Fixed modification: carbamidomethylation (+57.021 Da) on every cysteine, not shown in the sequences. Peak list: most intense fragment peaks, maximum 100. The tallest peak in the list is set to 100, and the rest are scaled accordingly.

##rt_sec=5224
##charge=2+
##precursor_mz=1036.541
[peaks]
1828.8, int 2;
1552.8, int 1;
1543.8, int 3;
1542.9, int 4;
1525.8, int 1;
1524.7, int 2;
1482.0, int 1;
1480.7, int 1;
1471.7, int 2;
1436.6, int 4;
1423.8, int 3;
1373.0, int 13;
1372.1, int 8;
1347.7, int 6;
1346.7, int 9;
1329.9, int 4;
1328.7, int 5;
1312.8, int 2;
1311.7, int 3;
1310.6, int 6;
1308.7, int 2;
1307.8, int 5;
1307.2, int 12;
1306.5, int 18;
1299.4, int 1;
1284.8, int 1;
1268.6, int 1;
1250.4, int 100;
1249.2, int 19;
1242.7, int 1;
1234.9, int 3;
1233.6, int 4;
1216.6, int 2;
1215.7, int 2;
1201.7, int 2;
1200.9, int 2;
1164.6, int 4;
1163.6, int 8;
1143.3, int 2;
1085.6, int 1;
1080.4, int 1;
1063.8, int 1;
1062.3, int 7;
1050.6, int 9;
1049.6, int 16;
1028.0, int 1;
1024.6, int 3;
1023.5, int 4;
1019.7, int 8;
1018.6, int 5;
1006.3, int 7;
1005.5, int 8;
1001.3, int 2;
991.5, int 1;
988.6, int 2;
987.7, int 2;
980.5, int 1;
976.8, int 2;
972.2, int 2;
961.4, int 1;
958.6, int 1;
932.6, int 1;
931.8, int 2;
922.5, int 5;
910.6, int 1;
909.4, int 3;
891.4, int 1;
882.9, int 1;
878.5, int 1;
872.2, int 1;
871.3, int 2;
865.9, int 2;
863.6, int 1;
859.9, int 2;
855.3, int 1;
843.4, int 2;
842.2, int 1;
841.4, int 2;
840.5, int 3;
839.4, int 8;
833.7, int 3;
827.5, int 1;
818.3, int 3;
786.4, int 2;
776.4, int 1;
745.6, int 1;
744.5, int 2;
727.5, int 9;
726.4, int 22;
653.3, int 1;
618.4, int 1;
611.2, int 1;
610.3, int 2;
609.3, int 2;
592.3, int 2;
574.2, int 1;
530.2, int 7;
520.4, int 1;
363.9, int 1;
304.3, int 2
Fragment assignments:
530.2  y4
726.4  y6
839.4  y7
1049.6  y9
1163.6  y10
1310.6  y11
1423.8  y12
972.2  y16²⁺
909.4  b7
1023.5  b8
1233.6  b10
1346.7  b11
1542.9  b13
1005.5  b8-H2O
1328.7  b11-H2O
1524.7  b13-H2O
727.5  y6 isotope
840.5  y7 isotope
910.6  b7 isotope
1024.6  b8 isotope
1050.6  y9 isotope
1164.6  y10 isotope
1311.7  y11 isotope
1329.9  b11-H2O isotope
1347.7  b11 isotope
1543.8  b13 isotope
Assignment: EKFDELFNPILPVPEER - secure
Calculated monoisotopic mass: 2071.0626 Da; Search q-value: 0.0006; Organism: Thermaerobacillus caldiproteolyticus; Precursor neutral mass: 2071.067 Da

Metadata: The sample derives from Thermaerobacillus caldiproteolyticus. Experimental condition: strain: 1A02591; material: culture supernatant (secretome); medium: casein medium (0.3% casein, 0.2% yeast extract, artificial seawater, pH 7.5); time: 12 h growth at 55°C; extract: TCA/acetone precipitated proteins, trypsin digest; genome: JAEILW000000000. The proteins had been digested by trypsin. Acquired on LTQ Orbitrap Elite with CID. The fragment scans are low resolution (about ±0.5 m/z).